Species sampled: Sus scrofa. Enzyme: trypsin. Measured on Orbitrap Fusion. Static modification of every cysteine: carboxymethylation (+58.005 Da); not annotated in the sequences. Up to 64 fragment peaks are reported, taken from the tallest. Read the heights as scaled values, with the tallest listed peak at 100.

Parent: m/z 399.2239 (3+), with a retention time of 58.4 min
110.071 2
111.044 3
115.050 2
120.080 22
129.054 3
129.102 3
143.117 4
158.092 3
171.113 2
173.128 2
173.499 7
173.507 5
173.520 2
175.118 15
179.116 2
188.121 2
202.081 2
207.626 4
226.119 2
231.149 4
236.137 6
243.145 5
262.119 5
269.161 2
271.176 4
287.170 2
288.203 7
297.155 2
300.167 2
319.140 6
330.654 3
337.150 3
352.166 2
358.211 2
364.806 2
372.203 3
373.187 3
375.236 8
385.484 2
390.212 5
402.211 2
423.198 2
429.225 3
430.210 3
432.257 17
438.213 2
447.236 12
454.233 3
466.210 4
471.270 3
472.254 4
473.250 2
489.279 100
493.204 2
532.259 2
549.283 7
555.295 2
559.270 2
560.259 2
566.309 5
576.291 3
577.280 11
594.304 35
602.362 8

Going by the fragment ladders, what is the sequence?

With a charge of 3+, the precursor at m/z 399.2239 amounts to 1194.650 Da as a neutral molecule.

With water plus a proton (19.018) as the starting point, the y ladder from the C-terminus reads:
y1 175.118: +156.100 = R
y2 288.203: +113.085 = L/I
y3 375.236: +87.033 = S
y4 432.257: +57.021 = G
y5 489.279: +57.022 = G
y6 602.362: +113.083 = L/I
Last y ion to whole peptide (MH+): 593.30 = a stretch that the mass alone does not identify

Starting from a proton (1.007), the b series reads from the N-terminus:
b2 243.145: +242.138 = tentatively E + L/I, or K + N, order unknown
b3 390.212: +147.067 = F
b4 447.236: +57.024 = G
b5 594.304: +147.068 = F

From these steps alone: [242.138 Da]FGFLGGSLR. L stands for leucine or isoleucine, which have the same mass.

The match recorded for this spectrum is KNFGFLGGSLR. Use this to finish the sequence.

KN weighs 242.138, for the gap of 242.138.
The peptide's calculated mass is 1194.651 Da.

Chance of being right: 0.99
Matched peaks: int GG = 115.050, immonium F = 120.080, int LG-CO = 143.117, y1-NH3 = 158.092, int LG = 171.113, y1 = 175.118, y3-H2O 2+ = 179.116, y3 2+ = 188.121, int GGS = 202.081, y4-H2O 2+ = 207.626, b2-NH3 = 226.119, y5-H2O 2+ = 236.137, b2 = 243.145, int NF = 262.119, y2-NH3 = 271.176, y2 = 288.203, int NFG = 319.140, int FGF = 352.166, y3-NH3 = 358.211, b3-H2O = 372.203, b3-NH3 = 373.187, y3 = 375.236, b3 = 390.212, b8-H2O 2+ = 402.211, b4-H2O = 429.225, b4-NH3 = 430.210, y4 = 432.257, b4 = 447.236, int NFGF = 466.210, y5-H2O = 471.270, y5-NH3 = 472.254, y5 = 489.279, a5 = 566.309, b5-H2O = 576.291, b5-NH3 = 577.280, b5 = 594.304, y6 = 602.362